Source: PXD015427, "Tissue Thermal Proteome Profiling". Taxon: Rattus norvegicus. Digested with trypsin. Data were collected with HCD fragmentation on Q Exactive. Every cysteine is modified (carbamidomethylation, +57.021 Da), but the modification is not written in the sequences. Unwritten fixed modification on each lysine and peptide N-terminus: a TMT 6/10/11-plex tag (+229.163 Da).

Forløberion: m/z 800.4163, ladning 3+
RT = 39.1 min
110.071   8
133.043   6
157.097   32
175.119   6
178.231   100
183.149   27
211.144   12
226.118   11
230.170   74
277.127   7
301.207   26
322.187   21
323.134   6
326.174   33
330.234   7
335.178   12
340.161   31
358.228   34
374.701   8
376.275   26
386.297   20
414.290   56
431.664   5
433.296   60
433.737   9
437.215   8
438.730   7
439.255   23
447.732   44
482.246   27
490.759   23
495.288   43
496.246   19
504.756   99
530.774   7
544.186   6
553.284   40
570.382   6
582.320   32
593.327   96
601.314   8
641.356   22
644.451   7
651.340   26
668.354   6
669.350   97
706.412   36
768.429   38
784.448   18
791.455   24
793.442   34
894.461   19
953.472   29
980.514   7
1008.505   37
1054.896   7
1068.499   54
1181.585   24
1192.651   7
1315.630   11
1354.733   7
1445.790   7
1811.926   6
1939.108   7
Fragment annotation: 504.756: b7^2+ | 669.350: b4 | 593.327: y3 | 230.170: intact tag | 433.296: y2 | 1068.499: y7 | 447.732: b6^2+ | 495.288: b2 | 553.284: b8^2+ | 1008.505: b7 | 706.412: y4 | 358.228: b1 | 793.442: y5 | 326.174: b4-18^2+ | 582.320: b3 | 340.161: int PQN | 953.472: y6 | 183.149: int PL-28 | 651.340: b4-18 | 376.275: y1 | 1181.585: y8 | 439.255: int PLLD | 641.356: a4 | 894.461: b6 | 496.246: b7-17^2+ | 211.144: int PL | 335.178: b4^2+ | 226.118: int PQ | 374.701: b5-18^2+ | 110.071: H immonium | 437.215: int PQNP | 601.314: b9-17^2+ | 330.234: a1 | 438.730: b6-18^2+ | 980.514: a7 | 133.043: C(cam) immonium
Best match: QHSSPQNPLLDCSLCGK (probable)
Error: +5.5 ppm; Matched intensity: 70%; Cleavages seen: 15 of 16; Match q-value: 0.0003; Residues whose order the peaks leave open: P5-Q6